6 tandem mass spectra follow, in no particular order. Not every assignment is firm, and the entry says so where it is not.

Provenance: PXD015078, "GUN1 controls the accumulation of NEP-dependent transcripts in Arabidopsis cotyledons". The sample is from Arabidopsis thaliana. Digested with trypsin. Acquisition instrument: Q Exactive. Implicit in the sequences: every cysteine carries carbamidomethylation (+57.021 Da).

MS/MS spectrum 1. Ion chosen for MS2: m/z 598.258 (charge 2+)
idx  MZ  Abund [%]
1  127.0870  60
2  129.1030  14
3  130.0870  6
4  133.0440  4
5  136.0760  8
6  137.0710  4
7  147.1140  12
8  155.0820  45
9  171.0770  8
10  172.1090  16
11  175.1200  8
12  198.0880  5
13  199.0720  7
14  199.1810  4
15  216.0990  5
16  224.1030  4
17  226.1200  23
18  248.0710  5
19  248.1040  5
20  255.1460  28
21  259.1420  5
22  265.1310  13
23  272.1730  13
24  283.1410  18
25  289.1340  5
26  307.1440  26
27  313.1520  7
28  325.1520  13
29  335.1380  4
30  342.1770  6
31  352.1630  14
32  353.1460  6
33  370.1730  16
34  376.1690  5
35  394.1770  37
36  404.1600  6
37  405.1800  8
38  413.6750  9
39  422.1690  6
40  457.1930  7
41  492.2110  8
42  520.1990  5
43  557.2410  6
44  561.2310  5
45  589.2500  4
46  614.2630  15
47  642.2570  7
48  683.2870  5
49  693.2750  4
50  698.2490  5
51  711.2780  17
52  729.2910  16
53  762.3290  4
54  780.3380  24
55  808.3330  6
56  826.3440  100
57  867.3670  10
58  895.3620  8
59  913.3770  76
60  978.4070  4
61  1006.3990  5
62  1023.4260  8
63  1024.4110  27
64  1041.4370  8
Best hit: GPQSPS[Formyl]GYSCK
ID confidence: high
Peaks accounted for: y7 = 826.3440, y8 = 913.3770, a2 = 127.0870, b2 = 155.0820, y3 = 394.1770, a3 = 255.1460, y9-17 = 1024.4110, y2 = 307.1440, int PQ = 226.1200, b3 = 283.1410, y6-18 = 711.2780, b4 = 370.1730, y6 = 729.2910, y5 = 614.2630, b4-18 = 352.1630, y1-18 = 129.1030, b3-18 = 265.1310, y1 = 147.1140, y7^2+ = 413.6750, y8-18 = 895.3620, y9-18 = 1023.4260, y9 = 1041.4370, Y immonium = 136.0760, int PQS = 313.1520, y8^2+ = 457.1930, a4 = 342.1770, y4 = 557.2410, y7-18 = 808.3330, y1-17 = 130.0870, b4-17 = 353.1460, int QS-18 = 198.0880, y2-18 = 289.1340, int SC = 248.0710, int QS = 216.0990, y10-17^2+ = 561.2310, y3-18 = 376.1690, C(cam) immonium = 133.0440, precursor-18^2+ = 589.2500, b2-18 = 137.0710

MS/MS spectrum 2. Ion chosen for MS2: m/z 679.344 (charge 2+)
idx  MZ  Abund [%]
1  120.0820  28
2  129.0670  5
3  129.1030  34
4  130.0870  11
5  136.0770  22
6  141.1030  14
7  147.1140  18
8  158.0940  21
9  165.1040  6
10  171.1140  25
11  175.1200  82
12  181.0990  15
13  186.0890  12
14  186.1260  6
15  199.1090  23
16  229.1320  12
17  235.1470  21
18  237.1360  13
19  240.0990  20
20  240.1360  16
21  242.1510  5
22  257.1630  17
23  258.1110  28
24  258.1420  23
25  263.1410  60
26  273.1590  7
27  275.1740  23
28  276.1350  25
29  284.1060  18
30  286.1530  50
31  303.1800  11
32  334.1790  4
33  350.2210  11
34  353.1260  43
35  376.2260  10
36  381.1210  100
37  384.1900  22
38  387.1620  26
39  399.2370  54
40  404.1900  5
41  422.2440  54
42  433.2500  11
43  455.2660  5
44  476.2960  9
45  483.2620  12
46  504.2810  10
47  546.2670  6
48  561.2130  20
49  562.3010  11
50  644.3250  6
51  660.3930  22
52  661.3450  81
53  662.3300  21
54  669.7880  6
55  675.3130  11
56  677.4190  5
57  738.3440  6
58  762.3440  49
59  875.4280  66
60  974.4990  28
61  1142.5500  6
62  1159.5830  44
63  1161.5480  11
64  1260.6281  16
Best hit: PTGQVLSEENQR
ID confidence: very high
Peaks accounted for: y1 = 175.1200, y7 = 875.4280, y2-17 = 286.1530, y6 = 762.3440, y10 = 1159.5830, y8 = 974.4990, a2 = 171.1140, b2 = 199.1090, b4 = 384.1900, y1-17 = 158.0940, y11 = 1260.6281, b2-18 = 181.0990, b5 = 483.2620, y5 = 675.3130, y2 = 303.1800, y4 = 546.2670, y10-17 = 1142.5500, a5 = 455.2660

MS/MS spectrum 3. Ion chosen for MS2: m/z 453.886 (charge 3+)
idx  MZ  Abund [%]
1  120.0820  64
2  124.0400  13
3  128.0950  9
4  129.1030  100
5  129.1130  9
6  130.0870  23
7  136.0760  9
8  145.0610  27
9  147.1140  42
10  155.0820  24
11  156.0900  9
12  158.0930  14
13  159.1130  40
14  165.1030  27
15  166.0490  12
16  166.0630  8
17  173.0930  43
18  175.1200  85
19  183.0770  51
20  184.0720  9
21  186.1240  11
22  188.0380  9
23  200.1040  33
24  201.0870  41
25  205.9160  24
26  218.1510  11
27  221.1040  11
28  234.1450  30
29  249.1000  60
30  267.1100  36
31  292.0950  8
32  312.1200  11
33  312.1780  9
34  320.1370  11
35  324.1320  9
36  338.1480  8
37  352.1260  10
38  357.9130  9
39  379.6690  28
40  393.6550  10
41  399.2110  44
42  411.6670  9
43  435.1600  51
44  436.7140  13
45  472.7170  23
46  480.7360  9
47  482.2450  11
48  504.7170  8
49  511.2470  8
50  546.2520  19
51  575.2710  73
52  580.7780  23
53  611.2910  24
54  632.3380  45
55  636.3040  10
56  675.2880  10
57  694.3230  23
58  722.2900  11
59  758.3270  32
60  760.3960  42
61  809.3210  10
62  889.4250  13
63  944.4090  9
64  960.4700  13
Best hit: AQAEAEGKPS[Formyl]ESK
ID confidence: high
Peaks accounted for: y1-18 = 129.1030, y5 = 575.2710, b2-17 = 183.0770, y3-18^2+ = 173.0930, y1 = 147.1140, y7 = 760.3960, b2 = 200.1040, y2 = 234.1450, y11^2+ = 580.7780, y1-17 = 130.0870, y9 = 960.4700, y8-17^2+ = 436.7140, y8 = 889.4250, y12-17^2+ = 636.3040, y9^2+ = 480.7360

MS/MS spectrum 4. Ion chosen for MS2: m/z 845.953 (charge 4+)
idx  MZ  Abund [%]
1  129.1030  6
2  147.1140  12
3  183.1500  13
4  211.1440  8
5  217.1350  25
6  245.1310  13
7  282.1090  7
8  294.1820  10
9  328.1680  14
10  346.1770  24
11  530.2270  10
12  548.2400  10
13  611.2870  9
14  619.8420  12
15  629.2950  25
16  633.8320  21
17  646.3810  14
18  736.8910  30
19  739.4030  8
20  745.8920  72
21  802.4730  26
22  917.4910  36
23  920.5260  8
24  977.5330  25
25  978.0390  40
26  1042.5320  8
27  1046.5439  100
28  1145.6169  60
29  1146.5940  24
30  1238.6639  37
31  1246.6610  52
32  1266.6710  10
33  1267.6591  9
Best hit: YVAPEVVPVKYGGLSKDSPFTVEDGVTEAVVK via the M+1 peak
ID confidence: high
Peaks accounted for: y10 = 1046.5439, y14^2+ = 745.8920, y11 = 1145.6169, y12 = 1246.6610, y14-18^2+ = 736.8910, y8 = 802.4730, int PFT = 346.1770, int PFT-18 = 328.1680, y6 = 646.3810, b2-18 = 245.1310, y1 = 147.1140, y1-18 = 129.1030

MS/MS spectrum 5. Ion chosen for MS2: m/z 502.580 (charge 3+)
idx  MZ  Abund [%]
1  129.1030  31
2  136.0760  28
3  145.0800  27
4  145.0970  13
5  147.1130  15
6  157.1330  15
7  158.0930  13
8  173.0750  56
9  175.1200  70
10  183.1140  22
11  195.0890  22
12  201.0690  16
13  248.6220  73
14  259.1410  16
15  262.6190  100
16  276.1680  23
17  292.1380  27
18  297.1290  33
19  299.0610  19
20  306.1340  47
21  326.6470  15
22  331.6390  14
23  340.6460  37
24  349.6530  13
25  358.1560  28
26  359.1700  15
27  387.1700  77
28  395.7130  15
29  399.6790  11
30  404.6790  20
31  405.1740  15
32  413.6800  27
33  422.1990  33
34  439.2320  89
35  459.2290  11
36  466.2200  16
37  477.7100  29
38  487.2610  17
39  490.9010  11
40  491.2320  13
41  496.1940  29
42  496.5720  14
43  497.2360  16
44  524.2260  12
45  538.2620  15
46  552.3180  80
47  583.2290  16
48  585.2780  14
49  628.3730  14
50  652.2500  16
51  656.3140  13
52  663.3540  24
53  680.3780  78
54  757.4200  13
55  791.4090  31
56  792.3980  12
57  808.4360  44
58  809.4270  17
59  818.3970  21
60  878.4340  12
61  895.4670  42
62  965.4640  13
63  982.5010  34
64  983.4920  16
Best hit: M[Oxidation]VS[Dehydrated]AHSSQQIYTR
ID confidence: moderate
Peaks accounted for: b5^2+ = 262.6190, y3 = 439.2320, y4 = 552.3180, y5 = 680.3780, b4 = 387.1700, y1 = 175.1200, b6^2+ = 306.1340, y6 = 808.4360, y7 = 895.4670, b7-18^2+ = 340.6460, y8 = 982.5010, b6-18^2+ = 297.1290, y6-17 = 791.4090, b9^2+ = 477.7100, Y immonium = 136.0760, b8^2+ = 413.6800, y5-17 = 663.3540, y2 = 276.1680, b2-64 = 183.1140, b8-18^2+ = 404.6790, y2-17 = 259.1410, y6-18^2+ = 395.7130, precursor-18^3+ = 496.5720, b7^2+ = 349.6530, y8-17 = 965.4640, y1-17 = 158.0930, y7-17 = 878.4340, b5 = 524.2260

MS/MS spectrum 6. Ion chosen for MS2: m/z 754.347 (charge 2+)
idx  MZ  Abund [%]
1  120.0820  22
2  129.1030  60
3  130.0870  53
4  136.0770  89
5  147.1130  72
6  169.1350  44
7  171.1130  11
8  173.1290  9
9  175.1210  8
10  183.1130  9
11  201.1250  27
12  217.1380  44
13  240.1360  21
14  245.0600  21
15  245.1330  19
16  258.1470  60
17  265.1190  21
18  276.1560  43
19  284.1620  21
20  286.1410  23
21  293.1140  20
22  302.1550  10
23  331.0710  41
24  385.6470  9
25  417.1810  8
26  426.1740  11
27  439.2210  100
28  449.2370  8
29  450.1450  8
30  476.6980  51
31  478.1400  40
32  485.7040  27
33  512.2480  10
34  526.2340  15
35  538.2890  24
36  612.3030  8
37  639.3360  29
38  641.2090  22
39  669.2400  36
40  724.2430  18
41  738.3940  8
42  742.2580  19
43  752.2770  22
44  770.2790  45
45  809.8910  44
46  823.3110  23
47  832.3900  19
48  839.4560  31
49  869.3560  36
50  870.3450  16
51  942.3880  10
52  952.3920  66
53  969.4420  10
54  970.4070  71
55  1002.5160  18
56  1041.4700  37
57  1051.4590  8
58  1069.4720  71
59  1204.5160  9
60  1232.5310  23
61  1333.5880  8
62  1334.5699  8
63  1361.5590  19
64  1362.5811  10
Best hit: M[Oxidation]D[Dehydrated]NFYTVTVYEK
ID confidence: high
Peaks accounted for: y3 = 439.2210, Y immonium = 136.0770, y1 = 147.1130, b9 = 1069.4720, b8 = 970.4070, b8-18 = 952.3920, y1-18 = 129.1030, y2-18 = 258.1470, y1-17 = 130.0870, b6 = 770.2790, y2 = 276.1560, a9 = 1041.4700, b7 = 869.3560, b5 = 669.2400, y7 = 839.4560, y5 = 639.3360, int TV = 201.1250, y4 = 538.2890, b10 = 1232.5310, b6-18 = 752.2770, F immonium = 120.0820, int YT = 265.1190, b2 = 245.0600, int YE = 293.1140, b11 = 1361.5590, y8 = 1002.5160, int NFYT = 526.2340, int TV-28 = 173.1290, int TV-18 = 183.1130, b9-18 = 1051.4590, a11 = 1333.5880, y6 = 738.3940